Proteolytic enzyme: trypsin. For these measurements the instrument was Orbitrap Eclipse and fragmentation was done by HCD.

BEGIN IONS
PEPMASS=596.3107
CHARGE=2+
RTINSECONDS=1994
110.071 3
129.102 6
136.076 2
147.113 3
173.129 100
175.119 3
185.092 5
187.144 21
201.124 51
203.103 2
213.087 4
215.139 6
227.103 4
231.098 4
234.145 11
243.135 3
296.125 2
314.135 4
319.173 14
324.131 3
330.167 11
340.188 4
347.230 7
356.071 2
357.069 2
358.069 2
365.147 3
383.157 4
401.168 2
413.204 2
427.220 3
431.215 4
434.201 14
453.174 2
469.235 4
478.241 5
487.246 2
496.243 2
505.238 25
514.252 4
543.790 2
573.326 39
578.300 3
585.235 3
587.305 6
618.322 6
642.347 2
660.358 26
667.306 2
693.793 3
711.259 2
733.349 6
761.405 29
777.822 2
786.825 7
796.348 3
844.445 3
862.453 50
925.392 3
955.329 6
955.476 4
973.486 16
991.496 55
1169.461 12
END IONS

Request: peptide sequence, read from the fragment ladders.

Charge 2+ and m/z 596.3107 put the neutral mass of the precursor at 1190.607 Da.

y-ion ladder, read starting at the C-terminus, from H2O plus a proton (19.018):
y1 147.113: +128.095 = K
y2 234.145: +87.032 = S
y3 347.230: +113.085 = L/I
y5 573.326: +226.096 = a gap (could be E + P, in either order)
y6 660.358: +87.032 = S
y7 761.405: +101.047 = T
y8 862.453: +101.048 = T
y9 991.496: +129.043 = E
Interval from the last y ion to the full peptide (MH+): 200.12 = a gap (could be L/I + S, or T + V, in either order)

In the b series, reading runs from the N-terminus and begins at a proton (1.007):
b2 201.124: +200.117 = a gap (could be L/I + S, or T + V, in either order)
b3 330.167: +129.043 = E
b4 431.215: +101.048 = T

These steps get as far as {200.117}ETTS{226.096}LSK, leaving the gaps open. Any L could be I.

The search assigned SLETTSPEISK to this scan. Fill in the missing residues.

SL weighs 200.116, for the gap of 200.117.
PE weighs 226.095, for the gap of 226.096.
Its calculated mass is 1190.603 Da, and the precursor gives 1190.607.

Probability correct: 99%
Annotated peaks: {"y1": 147.113, "y2": 234.145, "y3": 347.230, "y5": 573.326, "y6": 660.358, "y7": 761.405, "y8": 862.453, "y9": 991.496, "b2": 201.124, "b3": 330.167, "b4": 431.215, "y1-H2O": 129.102, "y6-H2O": 642.347, "y8-H2O": 844.445, "y9-H2O": 973.486, "y9-H2O(2+)": 487.246, "y10-H2O(2+)": 543.790, "b4-H2O": 413.204, "b5-H2O": 514.252, "a2": 173.129, "p-H2O(2+)": 587.305, "SP internal": 185.092, "TT internal": 203.103, "ET-H2O internal": 213.087, "PE internal": 227.103, "ET internal": 231.098, "LE internal": 243.135, "SPE-H2O internal": 296.125, "SPE internal": 314.135, "PEI internal": 340.188, "SPEI internal": 427.220}
Apparently also in the isolation window: TLGEHEEEEDLADSGR, 3+, precursor 596.26. Ions: y1 175.119, b2 215.139, y3 319.173, y4 434.201, y5 505.238, y6 618.322, b6 667.306, y7 733.349, b7 796.348, b8 925.392, b10 1169.461